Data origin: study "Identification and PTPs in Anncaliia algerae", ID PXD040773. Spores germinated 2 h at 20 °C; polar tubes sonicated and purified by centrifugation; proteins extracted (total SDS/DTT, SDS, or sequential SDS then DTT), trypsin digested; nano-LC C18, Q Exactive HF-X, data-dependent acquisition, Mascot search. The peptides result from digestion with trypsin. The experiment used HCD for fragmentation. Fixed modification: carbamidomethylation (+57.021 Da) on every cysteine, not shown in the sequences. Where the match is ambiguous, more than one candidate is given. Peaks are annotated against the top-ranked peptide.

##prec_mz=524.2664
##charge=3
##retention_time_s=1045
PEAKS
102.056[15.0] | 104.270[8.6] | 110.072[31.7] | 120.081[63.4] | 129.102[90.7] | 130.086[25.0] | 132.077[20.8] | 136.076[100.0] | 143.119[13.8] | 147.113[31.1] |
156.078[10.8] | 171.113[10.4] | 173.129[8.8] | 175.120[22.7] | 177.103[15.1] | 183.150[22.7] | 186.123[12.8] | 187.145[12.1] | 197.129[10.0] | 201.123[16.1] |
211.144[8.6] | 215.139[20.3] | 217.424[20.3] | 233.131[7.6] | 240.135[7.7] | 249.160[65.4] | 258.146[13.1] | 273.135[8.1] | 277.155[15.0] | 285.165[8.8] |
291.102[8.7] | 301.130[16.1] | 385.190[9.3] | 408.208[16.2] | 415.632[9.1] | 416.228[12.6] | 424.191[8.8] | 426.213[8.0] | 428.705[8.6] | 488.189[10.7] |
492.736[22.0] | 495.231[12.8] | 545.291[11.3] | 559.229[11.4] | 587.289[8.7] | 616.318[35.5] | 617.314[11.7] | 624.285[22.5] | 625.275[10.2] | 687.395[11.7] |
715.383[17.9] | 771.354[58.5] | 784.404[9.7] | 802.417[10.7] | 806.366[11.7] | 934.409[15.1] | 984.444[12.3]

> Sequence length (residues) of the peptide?
14 residues.

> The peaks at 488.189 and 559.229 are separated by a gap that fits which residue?
The gap is 71.040, which matches alanine (A), residue mass 71.037.

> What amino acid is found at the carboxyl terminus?
Histidine, i.e. H.

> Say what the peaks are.
y1 +H = 156.078 | y4 +GM[Oxidation]Q = 488.189 | y5 +A = 559.229 | y7(2+) +PL = 385.190 | y8(2+) +S = 428.705 | b2 +RQ = 285.165 | b4 +PY = 545.291 | b5 +A = 616.318 | b6 +V = 715.383 | b7 +S = 802.417 | y4-CH4SO = 424.191 | y5-CH4SO = 495.231 | b7-H2O = 784.404 | a6 = 687.395 | int AVS-H2O = 240.135 | int AVS = 258.146 | Imm-H = 110.072 | Imm-Y = 136.076

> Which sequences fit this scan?
  RQPYAVSPLAGM[Oxidation]QH | confident, 99%

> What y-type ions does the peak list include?
y1, y4, y5, y7 and y8.

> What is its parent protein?
Large ribosomal subunit protein uL4 (H312_02237, A0A059F047), residues 46 to 59.

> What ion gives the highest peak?
For m/z 136.076, the assignment is Imm-Y: the immonium ion of tyrosine.